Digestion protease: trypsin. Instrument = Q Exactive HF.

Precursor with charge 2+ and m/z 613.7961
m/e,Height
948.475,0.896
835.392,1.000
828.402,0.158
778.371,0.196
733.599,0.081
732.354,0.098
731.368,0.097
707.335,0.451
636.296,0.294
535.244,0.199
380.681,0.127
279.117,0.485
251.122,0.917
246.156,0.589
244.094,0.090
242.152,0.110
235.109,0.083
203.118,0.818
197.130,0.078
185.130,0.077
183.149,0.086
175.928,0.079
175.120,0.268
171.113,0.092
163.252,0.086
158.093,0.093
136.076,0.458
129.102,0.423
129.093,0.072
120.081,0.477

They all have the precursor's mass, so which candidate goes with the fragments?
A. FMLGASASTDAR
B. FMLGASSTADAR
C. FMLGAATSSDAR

Option: C; peptide: FMLGAATSSDAR.

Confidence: 99%
Peak identities: 120.081 immonium F | 158.093 y1-NH3 | 171.113 int LG | 175.120 y1 | 242.152 int LGA | 246.156 y2 | 251.122 a2 | 279.117 b2 | 380.681 y8-H2O(2+) | 535.244 y5 | 636.296 y6 | 707.335 y7 | 778.371 y8 | 835.392 y9 | 948.475 y10